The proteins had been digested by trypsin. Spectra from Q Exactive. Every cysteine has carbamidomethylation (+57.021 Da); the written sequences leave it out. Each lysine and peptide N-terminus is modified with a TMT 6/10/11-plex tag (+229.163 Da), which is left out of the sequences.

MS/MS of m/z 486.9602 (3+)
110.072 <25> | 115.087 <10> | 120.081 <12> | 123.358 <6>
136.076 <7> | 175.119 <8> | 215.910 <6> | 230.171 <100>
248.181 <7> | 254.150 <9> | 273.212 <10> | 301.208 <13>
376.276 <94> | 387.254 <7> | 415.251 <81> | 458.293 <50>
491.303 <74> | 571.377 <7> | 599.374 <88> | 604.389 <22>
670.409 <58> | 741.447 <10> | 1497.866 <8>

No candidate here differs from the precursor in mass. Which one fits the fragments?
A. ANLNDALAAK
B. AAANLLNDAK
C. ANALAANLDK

Which one? C, ANALAANLDK. Totals of matched b and y ions: 3 for A, 3 for B and 8 for C.

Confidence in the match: 99%
Peak identities: whole tag 230.17, a1 273.21, b1 301.21, y1 376.28, a2 387.25, b2 415.25, a3 458.29, y2 491.30, a4 571.38, b4 599.37, y3 604.39, b5 670.41, b6 741.45